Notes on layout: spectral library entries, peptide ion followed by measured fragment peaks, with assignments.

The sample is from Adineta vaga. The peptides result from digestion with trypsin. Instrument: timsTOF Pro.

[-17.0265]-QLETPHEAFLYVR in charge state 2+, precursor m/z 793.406
275.081 <2>
346.118 <6>
354.168 <2> "b3"
360.133 <1>
437.251 <1> "y3"
455.213 <1> "b4"
459.204 <4>
461.248 <2>
517.774 <3> "y8^2"
550.338 <2> "y4"
556.221 <1>
573.247 <2>
574.332 <2>
627.293 <1>
645.281 <3>
655.284 <2>
662.334 <1>
672.312 <2>
680.861 <2>
689.326 <4> "b6"
697.403 <3> "y5"
702.392 <3>
749.429 <1>
758.370 <1>
768.440 <7> "y6"
775.440 <1>
795.378 <2>
806.451 <8>
818.366 <3> "b7"
831.436 <8>
844.402 <3>
889.405 <2> "b8"
897.486 <6> "y7"
919.536 <7>
944.516 <7>
1018.607 <2>
1034.541 <3> "y8"
1113.577 <1>
1113.589 <2> "y9-18"
1130.597 <3>
1131.596 <21> "y9"
1232.643 <4> "y10"
1243.672 <3>
1361.689 <3> "y11"
1541.776 <2>
1567.790 <8>
1585.802 <100> "precursor"
1588.807 <35>
2376.623 <1>
3170.237 <2>
3176.375 <2>
4752.239 <1>
5000.000 <12>
Est. probability: 99%

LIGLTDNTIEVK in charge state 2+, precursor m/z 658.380
227.176 <3> "b2"
246.182 <2> "y2"
284.197 <16> "b3"
284.206 <3>
357.213 <5> "y3-18"
367.237 <2>
369.287 <2>
375.226 <7> "y3"
425.214 <2>
432.171 <2> "int TDNT"
444.203 <2>
458.226 <2> "int NTIE"
488.307 <9> "y4"
527.249 <6>
540.258 <2>
545.259 <4>
573.253 <2>
584.267 <5>
589.358 <6> "y5"
602.281 <7>
613.352 <2> "b6"
626.306 <2>
650.373 <2>
656.281 <6>
669.351 <4>
670.310 <2>
674.299 <7>
683.337 <2>
686.334 <2>
686.367 <4> "y6-17"
697.342 <13>
703.401 <9> "y6"
705.412 <2>
713.304 <2>
715.358 <3>
773.361 <3>
792.417 <2>
810.432 <3> "b8-18"
813.383 <2>
818.428 <22> "y7"
826.388 <7>
828.448 <2> "b8"
830.389 <2>
844.408 <4>
885.439 <2>
886.451 <2>
901.456 <4> "y8-18"
919.459 <2>
919.473 <51> "y8"
923.510 <2>
925.447 <4>
928.447 <2>
943.479 <2>
957.491 <3>
1014.542 <2> "y9-18"
1032.564 <11> "y9"
1053.567 <3>
1071.574 <10> "y10-18"
1089.579 <100> "y10"
1184.651 <2> "y11-18"
1191.593 <2>
1202.657 <7>
1202.663 <5> "y11"
1213.643 <6>
Est. probability: 99%

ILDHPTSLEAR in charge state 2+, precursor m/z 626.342
225.100 <2>
238.116 <2>
253.096 <2>
345.180 <4>
366.176 <5> "int LDH"
394.173 <2>
451.269 <7> "a4"
455.744 <5> "y8^2"
479.263 <6> "b4"
530.212 <2>
540.230 <2>
561.260 <2>
568.796 <2>
570.798 <3>
575.316 <7> "y5"
592.255 <2>
596.300 <2>
608.834 <2>
617.328 <4> "precursor-18^2"
618.779 <2>
628.302 <5>
676.361 <10> "y6"
720.392 <3>
736.335 <2>
736.443 <10>
738.451 <8>
748.307 <2>
748.379 <2>
749.377 <3>
755.405 <2> "y7-18"
773.386 <2>
773.416 <59> "y7"
817.373 <2>
829.412 <4>
837.472 <4>
847.450 <4>
858.406 <2>
892.465 <3> "y8-18"
895.375 <2>
910.478 <6> "y8"
928.426 <3>
942.494 <4>
945.431 <2>
959.499 <2>
989.440 <2>
991.411 <2>
994.518 <7>
1007.492 <5> "y9-18"
1008.442 <2>
1008.475 <11> "y9-17"
1008.512 <5>
1025.504 <16> "y9"
1058.527 <2>
1121.574 <3>
1122.582 <3>
1137.595 <6>
1148.565 <3>
1218.511 <5>
1233.652 <7>
1234.600 <2>
1235.511 <4>
1235.576 <2>
1250.668 <100>
1874.705 <2>
Est. probability: 99%